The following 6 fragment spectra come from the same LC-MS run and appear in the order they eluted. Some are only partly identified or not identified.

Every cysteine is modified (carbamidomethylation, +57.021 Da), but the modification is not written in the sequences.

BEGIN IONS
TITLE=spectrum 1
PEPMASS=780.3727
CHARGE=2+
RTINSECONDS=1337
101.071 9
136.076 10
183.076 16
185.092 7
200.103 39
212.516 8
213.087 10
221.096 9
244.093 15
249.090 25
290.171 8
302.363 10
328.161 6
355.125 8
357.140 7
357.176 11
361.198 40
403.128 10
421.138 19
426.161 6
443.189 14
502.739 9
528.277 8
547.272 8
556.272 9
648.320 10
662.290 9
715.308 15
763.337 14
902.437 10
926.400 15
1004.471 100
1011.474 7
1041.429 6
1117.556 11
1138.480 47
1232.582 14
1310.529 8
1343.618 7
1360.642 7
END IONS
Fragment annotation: {"y2": 290.171, "y5": 547.272, "y6": 648.320, "y9": 1004.471, "y9++": 502.739, "y10": 1117.556, "y11": 1232.582, "y12": 1360.642, "b2": 200.103, "b3": 328.161, "b4": 443.189, "b5": 556.272, "y12-NH3": 1343.618, "b2-NH3": 183.076, "b4-NH3": 426.161, "a5": 528.277, "internal QD": 244.093, "internal QDL": 357.176, "immonium Q": 101.071}
ID: AQQDLPQMTAADE[+14.0157]K
Match confidence: very likely, 90%
Modified residues: methylation on E13; Intensity explained: 51%

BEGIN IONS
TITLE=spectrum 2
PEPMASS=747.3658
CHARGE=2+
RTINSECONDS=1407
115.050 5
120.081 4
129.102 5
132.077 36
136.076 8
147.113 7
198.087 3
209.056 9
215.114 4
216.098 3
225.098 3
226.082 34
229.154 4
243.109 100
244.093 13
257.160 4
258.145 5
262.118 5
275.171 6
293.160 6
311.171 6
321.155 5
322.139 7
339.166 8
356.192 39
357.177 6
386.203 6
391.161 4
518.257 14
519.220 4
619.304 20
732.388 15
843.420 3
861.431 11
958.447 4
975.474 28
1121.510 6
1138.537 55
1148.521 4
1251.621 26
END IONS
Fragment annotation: {"y1": 147.113, "y2": 275.171, "y4": 518.257, "y5": 619.304, "y6": 732.388, "y7": 861.431, "y8": 975.474, "y9": 1138.537, "y10": 1251.621, "b2": 243.109, "b3": 356.192, "y1-H2O": 129.102, "y2-H2O": 257.160, "y2-NH3": 258.145, "y3-H2O": 386.203, "y7-H2O": 843.420, "y9-NH3": 1121.510, "b2-H2O": 225.098, "b2-NH3": 226.082, "b3-NH3": 339.166, "a2": 215.114, "internal TN-H2O": 198.087, "internal TN": 216.098, "internal NQ[+0.9840]": 244.093, "internal NQ[+0.9840]L": 357.177, "immonium Y": 136.076}
ID: NQIYNQ[+0.9840]LTNEQK
Match confidence: near certain, 98%
Modified residues: deamidation on Q6; Intensity explained: 81%

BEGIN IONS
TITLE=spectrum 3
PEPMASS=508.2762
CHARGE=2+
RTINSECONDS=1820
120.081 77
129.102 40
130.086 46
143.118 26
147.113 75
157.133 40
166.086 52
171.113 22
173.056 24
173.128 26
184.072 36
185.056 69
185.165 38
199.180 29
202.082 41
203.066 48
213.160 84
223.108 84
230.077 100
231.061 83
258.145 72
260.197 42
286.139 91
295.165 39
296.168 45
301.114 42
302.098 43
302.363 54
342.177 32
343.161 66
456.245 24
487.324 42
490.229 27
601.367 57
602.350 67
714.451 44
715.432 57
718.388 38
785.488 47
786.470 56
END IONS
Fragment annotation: {"y1": 147.113, "y2": 260.197, "y4": 487.324, "y5": 602.350, "y6": 715.432, "y7": 786.470, "b2": 230.077, "b3": 301.114, "y1-H2O": 129.102, "y1-NH3": 130.086, "a2": 202.082, "internal LN[+0.9840]N": 343.161, "internal LN[+0.9840]NL": 456.245}
ID: NDALN[+0.9840]NLIK
Match confidence: toss-up, 55%
Alternatives: N[+0.9840]DALNNLIK - long shot, 35%
Taxon: Legionella pneumophila

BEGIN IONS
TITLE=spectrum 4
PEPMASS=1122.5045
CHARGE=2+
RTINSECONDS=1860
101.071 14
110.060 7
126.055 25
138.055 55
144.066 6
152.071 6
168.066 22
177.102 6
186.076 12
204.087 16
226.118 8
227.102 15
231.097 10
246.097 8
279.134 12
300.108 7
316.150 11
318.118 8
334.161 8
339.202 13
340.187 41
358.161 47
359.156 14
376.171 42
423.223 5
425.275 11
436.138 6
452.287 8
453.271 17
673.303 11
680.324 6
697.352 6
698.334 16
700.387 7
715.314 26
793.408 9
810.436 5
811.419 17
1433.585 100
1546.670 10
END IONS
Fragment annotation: {"y11": 1433.585, "y12": 1546.670, "b2": 231.097, "b3": 359.156, "b6": 698.334, "b7": 811.419, "b6-H2O": 680.324, "b7-H2O": 793.408, "internal PQ[+0.9840]L": 340.187, "internal PQ[+0.9840]LI": 453.271, "immonium Q": 101.071}
ID: TEQPQ[+0.9840]LIPEEEECELNER
Match confidence: toss-up, 55%
Alternatives: another sequence or form - toss-up, 45%

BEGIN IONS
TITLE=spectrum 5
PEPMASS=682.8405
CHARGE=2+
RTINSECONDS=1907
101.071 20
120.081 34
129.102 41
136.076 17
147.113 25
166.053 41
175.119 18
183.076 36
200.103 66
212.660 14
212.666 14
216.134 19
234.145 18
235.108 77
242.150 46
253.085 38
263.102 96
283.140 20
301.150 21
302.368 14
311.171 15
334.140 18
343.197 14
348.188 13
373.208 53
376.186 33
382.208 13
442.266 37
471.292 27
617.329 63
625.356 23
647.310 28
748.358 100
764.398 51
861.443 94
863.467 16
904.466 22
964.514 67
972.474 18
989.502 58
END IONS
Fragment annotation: {"y1": 175.119, "y5": 647.310, "y6": 748.358, "y7": 861.443, "y8": 989.502, "b2": 263.102, "b3": 376.186, "b5": 617.329, "y2-NH3": 301.150, "y8-NH3": 972.474, "a2": 235.108, "a3": 348.188, "internal LQ": 242.150, "internal QIT": 343.197, "immonium Q": 101.071, "immonium F": 120.081}
ID: DFLQITNSQE[+14.0157]R
Match confidence: very likely, 85%
Alternatives: another sequence or form - long shot, 15%
Modified residues: methylation on E10; Intensity explained: 51%

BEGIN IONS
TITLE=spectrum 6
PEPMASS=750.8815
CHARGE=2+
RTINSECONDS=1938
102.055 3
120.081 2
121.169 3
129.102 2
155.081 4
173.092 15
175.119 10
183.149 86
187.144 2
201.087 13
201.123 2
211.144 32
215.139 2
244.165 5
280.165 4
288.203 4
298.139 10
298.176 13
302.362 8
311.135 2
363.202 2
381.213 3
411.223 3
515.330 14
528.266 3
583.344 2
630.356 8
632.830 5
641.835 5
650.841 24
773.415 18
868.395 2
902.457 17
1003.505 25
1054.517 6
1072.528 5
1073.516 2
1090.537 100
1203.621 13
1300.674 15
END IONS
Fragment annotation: {"y1": 175.119, "y2": 288.203, "y4": 515.330, "y5": 630.356, "y6": 773.415, "y7": 902.457, "y8": 1003.505, "y9": 1090.537, "y10": 1203.621, "y11": 1300.674, "y11++": 650.841, "b2": 201.087, "b3": 298.139, "b4": 411.223, "y9-H2O": 1072.528, "y9-NH3": 1073.516, "y11-H2O++": 641.835, "a2": 173.092, "internal PI-CO": 183.149, "internal IS": 201.123, "internal PI": 211.144, "internal PIS-H2O": 280.165, "internal PIS": 298.176, "internal PISTE": 528.266, "immonium E": 102.055}
ID: AEPISTEE[+14.0157]DNLIR
Match confidence: very likely, 90%
Modified residues: methylation on E8; Intensity explained: 90%

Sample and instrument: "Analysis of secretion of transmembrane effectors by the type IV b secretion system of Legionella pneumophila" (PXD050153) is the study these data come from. In terms of species, the sample is from Legionella pneumophila. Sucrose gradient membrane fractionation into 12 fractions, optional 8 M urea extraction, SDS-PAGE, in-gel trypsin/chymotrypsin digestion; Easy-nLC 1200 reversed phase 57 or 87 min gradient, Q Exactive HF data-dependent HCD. Proteins were cut into peptides with trypsin. MS/MS fragmentation: HCD.